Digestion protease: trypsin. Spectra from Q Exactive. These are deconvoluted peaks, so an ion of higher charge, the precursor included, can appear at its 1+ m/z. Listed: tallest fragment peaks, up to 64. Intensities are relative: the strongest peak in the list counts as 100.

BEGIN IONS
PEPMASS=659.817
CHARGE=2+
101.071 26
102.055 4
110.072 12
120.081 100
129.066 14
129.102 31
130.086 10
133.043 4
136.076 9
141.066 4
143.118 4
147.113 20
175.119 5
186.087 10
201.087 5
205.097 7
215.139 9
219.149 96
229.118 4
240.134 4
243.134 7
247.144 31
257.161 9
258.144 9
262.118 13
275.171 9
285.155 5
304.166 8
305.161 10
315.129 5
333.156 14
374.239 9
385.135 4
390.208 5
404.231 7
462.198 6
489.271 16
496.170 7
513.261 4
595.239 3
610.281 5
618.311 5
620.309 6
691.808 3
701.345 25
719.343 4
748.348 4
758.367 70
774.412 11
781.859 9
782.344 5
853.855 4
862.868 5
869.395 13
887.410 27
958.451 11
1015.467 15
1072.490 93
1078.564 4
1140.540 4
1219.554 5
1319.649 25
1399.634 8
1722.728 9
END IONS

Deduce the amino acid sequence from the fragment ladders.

The precursor at m/z 659.817, charge 2+, has a neutral mass of 1317.619 Da.

The y series is read from the C-terminus and starts from water plus a proton (19.018):
y1 147.113: +128.095 = K
y2 275.171: +128.058 = Q
y3 374.239: +99.068 = V
y4 489.271: +115.032 = D
y6 701.345: +212.074 = a gap (could be D + P, in either order)
y7 758.367: +57.022 = G
y8 887.410: +129.043 = E
y9 958.451: +71.041 = A
y10 1015.467: +57.016 = G
y11 1072.490: +57.023 = G
y12 1219.554: +147.064 = F
Going from the last y ion to the whole peptide (MH+): 99.07 = V

Beginning at a proton (1.007), read the b ions from the N-terminus:
b2 247.144: +246.137 = a gap (could be F + V, in either order)
b3 304.166: +57.022 = G

That gives VFGGAEG[212.074]DVQK; these steps do not settle the rest.

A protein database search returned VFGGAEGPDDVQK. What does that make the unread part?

PD weighs 212.080, for the gap of 212.074.
Peptide mass: 1317.620 Da (calculated).

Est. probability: 99%
Peak annotations: 147.113 is y1, 275.171 is y2, 374.239 is y3, 489.271 is y4, 701.345 is y6, 758.367 is y7, 887.410 is y8, 958.451 is y9, 1015.467 is y10, 1072.490 is y11, 1219.554 is y12, 610.281 is y12 2+, 247.144 is b2, 304.166 is b3, 129.102 is y1-H2O, 130.086 is y1-NH3, 257.161 is y2-H2O, 258.144 is y2-NH3, 869.395 is y8-H2O, 219.149 is a2, 129.066 is int. GA, 186.087 is int. GGA, 201.087 is int. AE, 205.097 is int. FG, 262.118 is int. FGG, 315.129 is int. GGAE, 333.156 is int. FGGA, 385.135 is int. GPDD, 101.071 is imm Q, 102.055 is imm E, 120.081 is imm F